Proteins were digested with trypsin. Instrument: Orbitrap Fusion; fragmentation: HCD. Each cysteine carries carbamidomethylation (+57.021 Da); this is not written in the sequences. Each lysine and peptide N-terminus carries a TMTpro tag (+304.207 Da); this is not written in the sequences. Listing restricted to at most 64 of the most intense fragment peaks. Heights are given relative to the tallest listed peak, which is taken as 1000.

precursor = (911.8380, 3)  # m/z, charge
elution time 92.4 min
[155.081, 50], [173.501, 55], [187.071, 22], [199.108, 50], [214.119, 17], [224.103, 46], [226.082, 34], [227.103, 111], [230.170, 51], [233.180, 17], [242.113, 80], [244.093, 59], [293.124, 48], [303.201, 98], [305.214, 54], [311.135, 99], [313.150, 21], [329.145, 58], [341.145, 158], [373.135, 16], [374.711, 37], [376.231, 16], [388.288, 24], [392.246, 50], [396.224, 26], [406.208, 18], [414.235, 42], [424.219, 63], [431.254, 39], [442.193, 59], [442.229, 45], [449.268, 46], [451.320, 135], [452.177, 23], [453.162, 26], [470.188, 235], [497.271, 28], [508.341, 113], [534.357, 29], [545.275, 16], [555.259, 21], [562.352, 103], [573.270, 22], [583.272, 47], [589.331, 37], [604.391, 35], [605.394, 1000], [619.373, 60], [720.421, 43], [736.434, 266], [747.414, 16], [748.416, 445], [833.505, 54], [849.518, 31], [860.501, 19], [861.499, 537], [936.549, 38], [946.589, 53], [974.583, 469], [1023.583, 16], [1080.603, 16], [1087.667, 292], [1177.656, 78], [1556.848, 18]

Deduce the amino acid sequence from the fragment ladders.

Precursor m/z 911.8380 at 3+ works out to 2732.492 Da neutral mass.

y ions, from the C-terminus, starting at water plus a proton (19.018):
y1 451.320: +432.302 = K(+304.21)
y2 508.341: +57.021 = G
y3 605.394: +97.053 = P
y4 736.434: +131.040 = M
y5 849.518: +113.084 = L/I
y6 936.549: +87.031 = S
y7 1023.583: +87.034 = S
y8 1080.603: +57.020 = G
y9 1177.656: +97.053 = P
Gap from the last y ion to MH+: 1555.84 = unidentified residues

b-ion series, N-terminus onward, starting at 1.007 (a proton):
b1 392.246: +391.239 = S with the terminal +304.21
b2 449.268: +57.022 = G
b3 562.352: +113.084 = L/I
b4 619.373: +57.021 = G
b5 748.416: +129.043 = E
b6 861.499: +113.083 = L/I
b7 974.583: +113.084 = L/I
b8 1087.667: +113.084 = L/I
b? 1556.848: +469.181 = unidentified residues

Combined: SGLGELLL<gap 469.181>PGSSLMPGK. These steps give only the mass of each gap. I and L are not distinguished.

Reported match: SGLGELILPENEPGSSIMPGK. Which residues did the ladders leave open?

469.181: PENE, 469.181 by calculation
Total: 2732.492 Da calculated, 2732.492 Da from the precursor.

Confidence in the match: very strong
Fragment assignments: 605.394 is y3, 861.499 is b6, 974.583 is b7, 748.416 is b5, 1087.667 is b8, 736.434 is y4, 470.188 is internal-PENE, 341.145 is internal-PEN, 451.320 is y1, 508.341 is y2, 227.103 is internal-PE, 562.352 is b3, 303.201 is y3^2, 242.113 is internal-PGS, 1177.656 is y9, 619.373 is b4, 244.093 is internal-EN, 329.145 is internal-PGSS, 833.505 is a6, 305.214 is whole tag, 946.589 is a7, 199.108 is internal-PE-CO, 155.081 is internal-PG, 392.246 is b1, 449.268 is b2, 224.103 is internal-PGS-H2O, 442.229 is internal-PGSSI, 720.421 is a5, 431.254 is b2-H2O, 936.549 is y6, 589.331 is y9^2, 226.082 is internal-EN-H2O, 849.518 is y5, 534.357 is a3, 187.071 is internal-GE, 573.270 is internal-PGSSIM, 1556.848 is b12, 1023.583 is y7, 373.135 is internal-ENE, 1080.603 is y8